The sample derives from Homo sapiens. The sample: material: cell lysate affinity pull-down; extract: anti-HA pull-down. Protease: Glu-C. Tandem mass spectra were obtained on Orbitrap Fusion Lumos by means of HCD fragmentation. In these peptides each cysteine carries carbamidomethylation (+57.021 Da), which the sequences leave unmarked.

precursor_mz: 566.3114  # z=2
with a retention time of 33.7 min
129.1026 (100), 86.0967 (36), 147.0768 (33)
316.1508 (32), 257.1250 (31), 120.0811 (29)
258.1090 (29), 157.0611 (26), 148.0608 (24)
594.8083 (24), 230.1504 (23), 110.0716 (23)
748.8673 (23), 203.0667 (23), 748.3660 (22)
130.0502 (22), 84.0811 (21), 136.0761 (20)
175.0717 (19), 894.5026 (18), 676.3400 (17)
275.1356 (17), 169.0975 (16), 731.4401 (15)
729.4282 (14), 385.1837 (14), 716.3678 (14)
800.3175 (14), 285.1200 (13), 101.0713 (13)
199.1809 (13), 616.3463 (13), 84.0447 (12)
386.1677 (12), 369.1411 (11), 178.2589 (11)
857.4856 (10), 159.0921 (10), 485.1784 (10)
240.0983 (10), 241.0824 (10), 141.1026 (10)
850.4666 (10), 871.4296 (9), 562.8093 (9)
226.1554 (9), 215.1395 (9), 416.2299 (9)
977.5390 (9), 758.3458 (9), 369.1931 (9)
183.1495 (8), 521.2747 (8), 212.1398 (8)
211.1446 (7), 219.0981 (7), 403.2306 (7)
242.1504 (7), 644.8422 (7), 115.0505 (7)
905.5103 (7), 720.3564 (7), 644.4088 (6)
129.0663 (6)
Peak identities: 84.0447 (imm(Q-17)) | 84.0811 (imm(K-17)) | 86.0967 (imm(L/I)) | 101.0713 (imm(Q)) | 129.0663 (y1-18) | 130.0502 (y1-17) | 147.0768 (y1) | 159.0921 (imm(W)) | 212.1398 (b2-18) | 230.1504 (b2) | 257.1250 (y2-18) | 258.1090 (y2-17) | 275.1356 (y2) | 385.1837 (y3-18) | 386.1677 (y3-17) | 416.2299 (b3) | 616.3463 (b5) | 729.4282 (b6) | 857.4856 (b7)
Suggested sequence: TKWSLLQQQ
Match probability: 99%
Modifications: none
Molecular formula: C51H82N14O15
Calculated monoisotopic mass: 1130.6084 Da
Mass error: -0.1 ppm
Matched intensity: 32%
Bonds covered: 6 of 8
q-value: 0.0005
From protein: Keratin, type II cytoskeletal 8 (KRT8, P05787)
Organism: Homo sapiens
Precursor neutral mass: 1130.608 Da
Specificity: one end was not made by the enzyme